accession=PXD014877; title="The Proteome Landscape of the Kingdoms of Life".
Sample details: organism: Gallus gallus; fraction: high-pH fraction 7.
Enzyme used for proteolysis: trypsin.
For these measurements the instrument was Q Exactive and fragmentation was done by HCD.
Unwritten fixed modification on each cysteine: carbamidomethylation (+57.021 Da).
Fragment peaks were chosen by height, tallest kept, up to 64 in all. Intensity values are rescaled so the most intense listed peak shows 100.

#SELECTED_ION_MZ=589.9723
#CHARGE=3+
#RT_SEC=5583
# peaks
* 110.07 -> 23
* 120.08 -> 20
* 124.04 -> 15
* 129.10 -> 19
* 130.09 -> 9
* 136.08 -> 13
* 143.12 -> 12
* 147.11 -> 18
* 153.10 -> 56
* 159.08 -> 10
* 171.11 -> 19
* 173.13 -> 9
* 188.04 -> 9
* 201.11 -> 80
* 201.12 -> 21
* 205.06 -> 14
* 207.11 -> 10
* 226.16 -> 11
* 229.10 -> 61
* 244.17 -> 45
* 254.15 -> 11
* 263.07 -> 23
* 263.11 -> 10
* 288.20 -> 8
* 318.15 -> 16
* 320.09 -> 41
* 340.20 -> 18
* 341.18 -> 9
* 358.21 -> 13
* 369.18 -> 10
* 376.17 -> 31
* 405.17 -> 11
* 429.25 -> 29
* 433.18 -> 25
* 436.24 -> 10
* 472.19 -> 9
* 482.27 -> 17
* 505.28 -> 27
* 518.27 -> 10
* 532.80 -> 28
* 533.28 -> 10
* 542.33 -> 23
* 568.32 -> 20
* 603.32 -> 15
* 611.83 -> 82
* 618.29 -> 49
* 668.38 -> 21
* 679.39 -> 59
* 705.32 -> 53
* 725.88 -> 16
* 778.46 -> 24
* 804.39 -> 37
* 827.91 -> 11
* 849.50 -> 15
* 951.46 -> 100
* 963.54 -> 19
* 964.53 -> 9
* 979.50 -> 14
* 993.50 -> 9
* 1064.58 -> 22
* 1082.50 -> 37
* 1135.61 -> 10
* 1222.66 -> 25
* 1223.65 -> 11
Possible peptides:
1) LGM[Oxidation]DISATNAVHIANPK [almost certain, 99%]
Modifications: oxidation on M3
Chemical formula: C75H126N22O25S
Explained intensity: 57%
Bond coverage: 16 of 16
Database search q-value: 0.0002
Organism: Gallus gallus
Precursor neutral mass: 1766.895 Da
Explained peaks:
- 110.07: Imm-H
- 129.10: y1-H2O
- 130.09: y1-NH3
- 143.12: a2
- 147.11: y1
- 153.10: b2-H2O
- 159.08: internal SA
- 171.11: b2
- 173.13: internal IS-CO
- 201.12: internal IS
- 205.06: internal GM[Oxidation]
- 226.16: y2-H2O
- 244.17: y2
- 254.15: b3-CH4SO
- 263.07: internal M[Oxidation]D
- 318.15: b3
- 320.09: internal GM[Oxidation]D
- 340.20: y6²⁺
- 341.18: y3-NH3
- 358.21: y3
- 369.18: b4-CH4SO
- 429.25: y4
- 433.18: b4
- 482.27: y9²⁺
- 532.80: y10²⁺
- 542.33: y5
- 568.32: y11²⁺
- 603.32: y12-NH3²⁺
- 611.83: y12²⁺
- 668.38: y13²⁺
- 679.39: y6
- 725.88: y14²⁺
- 778.46: y7
- 827.91: y16²⁺
- 849.50: y8
- 963.54: y9
- 1064.58: y10
- 1135.61: y11
- 1222.66: y12